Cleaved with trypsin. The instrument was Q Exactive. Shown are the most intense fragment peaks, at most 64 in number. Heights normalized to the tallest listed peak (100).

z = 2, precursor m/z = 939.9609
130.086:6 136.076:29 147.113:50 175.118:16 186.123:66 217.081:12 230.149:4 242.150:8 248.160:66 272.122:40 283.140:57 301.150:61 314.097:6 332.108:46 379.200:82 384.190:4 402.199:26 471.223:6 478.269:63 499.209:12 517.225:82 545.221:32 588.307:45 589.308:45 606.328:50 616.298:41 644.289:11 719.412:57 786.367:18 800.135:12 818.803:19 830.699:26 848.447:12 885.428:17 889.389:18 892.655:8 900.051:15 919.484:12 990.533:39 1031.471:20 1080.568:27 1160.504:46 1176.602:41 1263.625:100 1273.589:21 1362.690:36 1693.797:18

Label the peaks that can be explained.
y1	147.11
y2	248.16
y3	379.20
y4	478.27
y5	606.33
y6	719.41
y7	848.45
y8	919.48
y9	990.53
y11	1176.60
y12	1263.63
y13	1362.69
y16	1693.80
b2	186.12
b3	301.15
b4	402.20
b5	517.23
b6	616.30
b9	889.39
b11	1031.47
b12	1160.50
b13	1273.59
y1-NH3	130.09
y2-H2O	230.15
b3-H2O	283.14
b4-H2O	384.19
b5-H2O	499.21
internal-DT	217.08
internal-IQ	242.15
internal-EAA	272.12
internal-DTD-H2O	314.10
internal-DTD	332.11

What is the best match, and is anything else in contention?
1. GKDTDVSGEAAEIQVMTK: 99%

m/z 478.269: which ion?
Identity of m/z 478.269: y4 - the last 4 residues (VMTK), charge 1+.

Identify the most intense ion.
At m/z 1263.625: y12, corresponding to the last 12 residues (SGEAAEIQVMTK), charge 1+.

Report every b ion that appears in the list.
b2, b3, b4, b5, b6, b9, b11, b12 and b13.